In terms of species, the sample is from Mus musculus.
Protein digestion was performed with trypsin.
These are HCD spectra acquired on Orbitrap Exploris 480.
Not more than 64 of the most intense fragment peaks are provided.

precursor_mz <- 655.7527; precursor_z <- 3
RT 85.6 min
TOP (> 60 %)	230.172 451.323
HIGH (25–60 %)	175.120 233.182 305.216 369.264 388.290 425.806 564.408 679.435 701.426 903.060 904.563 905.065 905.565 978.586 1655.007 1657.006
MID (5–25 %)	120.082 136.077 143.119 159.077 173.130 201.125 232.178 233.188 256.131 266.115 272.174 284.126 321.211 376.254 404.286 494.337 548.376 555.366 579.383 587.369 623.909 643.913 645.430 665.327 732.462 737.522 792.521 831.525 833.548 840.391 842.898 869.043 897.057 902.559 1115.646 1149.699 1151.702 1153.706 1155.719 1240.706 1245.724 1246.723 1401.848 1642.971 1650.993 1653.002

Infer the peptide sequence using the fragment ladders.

The 3+ precursor ion, m/z 655.7527, has neutral mass 1964.236 Da.

The y-ion series, read from the C-terminus, with a start of 19.018 (water plus a proton):
y1 451.323: +432.305 = K(+304.21)
y2 564.408: +113.085 = L/I
y3 679.435: +115.027 = D
y4 792.521: +113.086 = L/I
y(n) 978.586: +186.065 = a gap that fits W, or A + D, or E + G (order open)
y(n) 1115.646: +137.060 = H
Step from the last y ion to MH+: 849.60 = a gap that fits K(+304.21) + L/I, after taking off the terminal +304.21 (order open)

The b ladder begins at 1.007 (a proton) and is read from the N-terminus:
b1 737.522: +736.515 = K(+304.21) with the terminal +304.21
b(n) 1401.848: +664.326 = a gap, left open
Last b ion to MH+ minus water: 545.38 = a gap that fits K(+304.21) + L/I (order open)

The complement of y 1115.646 lies 113.08 from b 737.522: L/I

Result: (tmtpro)-K(tmtpro)LH<186.065>LDLK(tmtpro), incomplete where a mass is shown. L is written for L/I.

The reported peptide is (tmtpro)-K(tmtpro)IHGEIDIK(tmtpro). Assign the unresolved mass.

186.065 Da is GE, whose residues add up to 186.064.
Peptide mass: 1964.224 Da (calculated).

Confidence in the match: firm
Labelled peaks: tag ion (305.22); b1^2 (369.26); b2^2 (425.81); y1 (451.32); b3^2 (494.34); y2 (564.41); b5^2 (587.37); b6^2 (643.91); y3 (679.44); b7^2 (701.43); b1 (737.52); y4 (792.52); y6 (978.59); y7 (1115.65); b5-18 (1155.72); b7 (1401.85)